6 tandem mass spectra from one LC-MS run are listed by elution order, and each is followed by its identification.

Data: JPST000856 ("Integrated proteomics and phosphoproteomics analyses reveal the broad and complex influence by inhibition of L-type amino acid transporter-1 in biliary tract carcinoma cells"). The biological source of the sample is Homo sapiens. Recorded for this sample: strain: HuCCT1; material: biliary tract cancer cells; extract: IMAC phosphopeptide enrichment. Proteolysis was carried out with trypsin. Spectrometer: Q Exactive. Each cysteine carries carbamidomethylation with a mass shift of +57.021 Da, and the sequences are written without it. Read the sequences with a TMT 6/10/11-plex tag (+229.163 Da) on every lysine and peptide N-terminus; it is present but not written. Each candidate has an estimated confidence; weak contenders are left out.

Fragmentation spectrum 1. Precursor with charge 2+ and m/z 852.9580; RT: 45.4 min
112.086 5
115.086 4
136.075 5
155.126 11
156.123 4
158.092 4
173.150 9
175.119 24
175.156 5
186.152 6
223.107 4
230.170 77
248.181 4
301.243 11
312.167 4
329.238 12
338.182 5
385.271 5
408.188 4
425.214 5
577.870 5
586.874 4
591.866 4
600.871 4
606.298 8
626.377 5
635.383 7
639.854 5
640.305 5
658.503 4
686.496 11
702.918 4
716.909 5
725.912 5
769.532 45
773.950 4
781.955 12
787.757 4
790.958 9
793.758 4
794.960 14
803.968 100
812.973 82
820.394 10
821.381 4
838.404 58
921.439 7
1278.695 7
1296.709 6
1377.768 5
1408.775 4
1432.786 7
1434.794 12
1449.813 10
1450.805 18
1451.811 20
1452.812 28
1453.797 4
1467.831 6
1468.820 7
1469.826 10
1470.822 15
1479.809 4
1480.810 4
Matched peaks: {"175.12": "y1 +R", "338.18": "y2 +Y", "425.21": "y3 +S", "640.31": "y5 +SQ", "838.40": "y7 +PT", "329.24": "b1 +V", "686.50": "b2 +K", "158.09": "y1-NH3", "408.19": "y3-NH3", "820.39": "y7-H2O", "821.38": "y7-NH3", "921.44": "y8-H3PO4", "1278.70": "y9-H3PO4", "639.85": "y9-H3PO4^2", "769.53": "b3-H3PO4", "591.87": "b7-H3PO4^2", "635.38": "b8-H3PO4^2", "716.91": "b9-H3PO4^2", "301.24": "a1", "658.50": "a2", "803.97": "p-H3PO4^2", "112.09": "imm. R-NH3", "136.08": "imm. Y", "230.17": "cleaved tag"}
Peptide call: VKT(ph)PTSQSYR
How sure: 0.99

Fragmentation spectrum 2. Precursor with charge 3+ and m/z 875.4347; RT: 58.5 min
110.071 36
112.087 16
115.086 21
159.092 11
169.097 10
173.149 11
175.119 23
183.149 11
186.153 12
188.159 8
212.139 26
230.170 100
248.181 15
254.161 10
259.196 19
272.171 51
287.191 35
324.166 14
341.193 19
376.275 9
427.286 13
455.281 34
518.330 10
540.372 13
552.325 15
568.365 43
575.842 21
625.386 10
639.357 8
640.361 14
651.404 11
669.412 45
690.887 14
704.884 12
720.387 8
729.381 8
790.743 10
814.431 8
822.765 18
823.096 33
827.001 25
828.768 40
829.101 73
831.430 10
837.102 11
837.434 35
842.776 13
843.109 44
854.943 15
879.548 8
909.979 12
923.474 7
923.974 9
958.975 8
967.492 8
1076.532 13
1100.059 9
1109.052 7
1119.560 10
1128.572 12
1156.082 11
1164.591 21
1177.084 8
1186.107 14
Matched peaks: {"175.12": "y1 +R", "272.17": "y2 +P", "287.19": "b1 +G", "455.28": "b3 +PA", "568.37": "b4 +L", "669.41": "b5 +T", "879.55": "b7 +PI", "518.33": "b8^2 +R", "575.84": "b9^2 +D", "640.36": "b10^2 +E", "704.88": "b11^2 +E", "854.94": "b14^2 +WGG", "923.47": "b15^2 +H", "254.16": "y2-H2O", "341.19": "y3-H3PO4", "651.40": "b5-H2O", "259.20": "a1", "427.29": "a3", "540.37": "a4", "842.78": "p-H3PO4^3", "110.07": "imm. H", "112.09": "imm. R-NH3", "159.09": "imm. W", "230.17": "cleaved tag", "923.97": "b15^2 isotope"}
Peptide call: GPALTPIRDEEWGGHSPRS(ph)PR
How sure: 0.98

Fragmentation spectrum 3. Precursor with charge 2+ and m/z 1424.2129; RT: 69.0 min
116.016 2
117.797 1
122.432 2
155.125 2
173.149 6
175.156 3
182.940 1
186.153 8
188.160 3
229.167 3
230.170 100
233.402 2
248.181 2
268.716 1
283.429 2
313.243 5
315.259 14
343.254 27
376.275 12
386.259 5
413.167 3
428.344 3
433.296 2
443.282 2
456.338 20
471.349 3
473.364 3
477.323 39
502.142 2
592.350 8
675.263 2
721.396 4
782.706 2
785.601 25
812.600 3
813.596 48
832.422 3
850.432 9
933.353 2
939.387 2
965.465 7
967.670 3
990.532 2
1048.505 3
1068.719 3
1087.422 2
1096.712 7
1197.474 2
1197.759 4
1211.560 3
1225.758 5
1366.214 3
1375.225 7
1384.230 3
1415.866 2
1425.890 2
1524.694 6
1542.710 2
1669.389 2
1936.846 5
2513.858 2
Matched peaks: {"376.28": "y1 +K", "477.32": "y2 +T", "592.35": "y3 +D", "721.40": "y4 +E", "850.43": "y5 +E", "965.47": "y6 +D", "343.25": "b1 +L", "456.34": "b2 +L", "813.60": "b3 +K", "967.67": "b5 +PG", "1096.71": "b6 +E", "1225.76": "b7 +E", "832.42": "y5-H2O", "1048.51": "y7-H3PO4", "1211.56": "y8-H3PO4", "1524.69": "y11-H3PO4", "1936.85": "y15-H3PO4", "315.26": "a1", "428.34": "a2", "785.60": "a3", "1068.72": "a6", "1197.76": "a7", "1375.23": "p-H3PO4^2", "413.17": "int. PGEE", "471.35": "int. LK", "230.17": "cleaved tag"}
Peptide call: LLKPGEEPSEYT(ph)DEEDTK
How sure: 0.90
Other contenders: LLKPGEEPS(ph)EYTDEEDTK (prob. 0.10)
These differ only in where the modification sits.

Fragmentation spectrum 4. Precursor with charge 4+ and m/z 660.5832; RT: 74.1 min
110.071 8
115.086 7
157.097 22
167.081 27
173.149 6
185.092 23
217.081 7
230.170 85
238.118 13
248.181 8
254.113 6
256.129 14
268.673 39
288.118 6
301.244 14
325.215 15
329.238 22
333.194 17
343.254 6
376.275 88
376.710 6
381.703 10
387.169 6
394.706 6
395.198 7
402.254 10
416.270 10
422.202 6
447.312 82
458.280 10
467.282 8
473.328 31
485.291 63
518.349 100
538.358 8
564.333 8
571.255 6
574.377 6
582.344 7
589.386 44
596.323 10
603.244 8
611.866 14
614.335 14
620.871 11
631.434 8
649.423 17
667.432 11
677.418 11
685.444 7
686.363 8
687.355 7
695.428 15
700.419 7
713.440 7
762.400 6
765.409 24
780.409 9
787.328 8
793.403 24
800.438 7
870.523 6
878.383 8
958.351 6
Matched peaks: {"376.28": "y1 +K", "447.31": "y2 +A", "518.35": "y3 +A", "589.39": "y4 +A", "329.24": "b1 +V", "416.27": "b2 +S", "793.40": "b5 +S(ph)PL", "700.42": "y5-NH3", "485.29": "b3-H3PO4", "582.34": "b4-H3PO4", "695.43": "b5-H3PO4", "301.24": "a1", "765.41": "a5", "157.10": "int. PS-CO", "167.08": "int. PS-H2O", "185.09": "int. PS", "217.08": "int. TD", "238.12": "int. PSA-H2O", "256.13": "int. PSA", "288.12": "int. TDA", "387.17": "int. PSAM", "571.26": "int. PSPSAM", "603.24": "int. PSAMTD", "230.17": "cleaved tag"}
Peptide call: VSS(ph)PLPSPSAMTDAANSQAAAK
How sure: 0.85

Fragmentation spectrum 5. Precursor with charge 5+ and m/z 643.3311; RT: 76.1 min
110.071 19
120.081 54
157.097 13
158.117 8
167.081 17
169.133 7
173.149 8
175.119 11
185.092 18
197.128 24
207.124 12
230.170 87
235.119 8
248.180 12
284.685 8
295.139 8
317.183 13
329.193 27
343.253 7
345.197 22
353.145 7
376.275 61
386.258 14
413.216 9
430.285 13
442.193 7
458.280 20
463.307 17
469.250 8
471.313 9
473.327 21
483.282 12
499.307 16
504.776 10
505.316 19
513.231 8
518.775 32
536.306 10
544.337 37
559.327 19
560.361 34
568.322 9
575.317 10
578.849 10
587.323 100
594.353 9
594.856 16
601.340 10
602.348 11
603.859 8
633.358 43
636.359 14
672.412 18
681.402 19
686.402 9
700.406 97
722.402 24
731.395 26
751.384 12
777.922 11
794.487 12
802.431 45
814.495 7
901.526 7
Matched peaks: {"376.28": "y1 +K", "536.31": "y2 +C", "633.36": "y3 +P", "317.18": "y3^2", "544.34": "y5^2 +PK", "345.20": "b1 +D", "458.28": "b2 +L", "587.32": "b3 +E", "700.41": "b4 +L", "578.85": "y6-H3PO4^2", "722.40": "y9-H3PO4^2", "430.29": "a2", "559.33": "a3", "672.41": "a4", "157.10": "int. PS-CO", "167.08": "int. PS-H2O", "185.09": "int. PS", "442.19": "int. PSQE", "513.23": "int. PSQEA", "120.08": "imm. F", "230.17": "cleaved tag"}
Peptide call: DLELPSQEAPSFQGTES(ph)PKPCK
How sure: 0.85

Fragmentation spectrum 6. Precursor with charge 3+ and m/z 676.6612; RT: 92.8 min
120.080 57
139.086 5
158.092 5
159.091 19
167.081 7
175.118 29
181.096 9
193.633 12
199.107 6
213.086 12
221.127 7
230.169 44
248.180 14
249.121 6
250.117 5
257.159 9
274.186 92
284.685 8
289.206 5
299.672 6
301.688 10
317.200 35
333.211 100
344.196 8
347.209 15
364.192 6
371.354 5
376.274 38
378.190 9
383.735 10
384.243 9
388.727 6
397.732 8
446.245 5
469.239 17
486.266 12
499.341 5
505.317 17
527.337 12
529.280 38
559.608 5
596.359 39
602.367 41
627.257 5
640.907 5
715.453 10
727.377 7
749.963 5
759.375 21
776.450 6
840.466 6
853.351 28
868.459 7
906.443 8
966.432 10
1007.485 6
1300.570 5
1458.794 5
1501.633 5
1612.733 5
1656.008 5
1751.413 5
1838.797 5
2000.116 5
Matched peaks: {"175.12": "y1 +R", "274.19": "y2 +V", "486.27": "y4 +PD", "759.38": "y6 +SW", "906.44": "y7 +F", "1007.49": "y8 +T", "1501.63": "y12", "317.20": "b1 +S", "527.34": "b3 +PL", "158.09": "y1-NH3", "257.16": "y2-NH3", "469.24": "y4-NH3", "596.36": "b4-H3PO4", "289.21": "a1", "499.34": "a3", "120.08": "imm. F", "159.09": "imm. W", "230.17": "cleaved tag"}
Peptide call: SPLS(ph)PTETFSWPDVR
How sure: 0.99